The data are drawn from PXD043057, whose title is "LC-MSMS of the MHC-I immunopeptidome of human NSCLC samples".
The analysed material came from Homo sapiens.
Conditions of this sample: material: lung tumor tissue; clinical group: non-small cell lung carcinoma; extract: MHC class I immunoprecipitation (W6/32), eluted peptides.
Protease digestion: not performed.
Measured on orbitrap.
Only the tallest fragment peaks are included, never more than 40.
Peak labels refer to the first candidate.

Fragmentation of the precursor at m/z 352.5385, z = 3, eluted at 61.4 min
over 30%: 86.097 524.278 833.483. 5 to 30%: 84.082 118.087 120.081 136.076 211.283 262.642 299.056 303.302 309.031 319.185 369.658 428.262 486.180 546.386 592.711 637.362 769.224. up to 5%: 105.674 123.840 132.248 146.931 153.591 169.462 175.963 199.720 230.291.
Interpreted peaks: L/I immonium = 86.097, y1 = 118.087, b4(2+) = 262.642, b5(2+) = 319.185, b4 = 524.278, b5 = 637.362, b7-H2O = 833.483
Suggested sequence: RMVHILTSV
Confidence in the match: probable
PTMs: none
Elemental formula: C46H82N14O12S
Theoretical neutral mass: 1054.5957 Da
Mass error: -2.0 ppm
Cleavages seen: 3 of 8
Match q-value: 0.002
Protein: Ataxin-2 (ATXN2, Q99700)
Taxon: Homo sapiens
Neutral mass: 1054.594 Da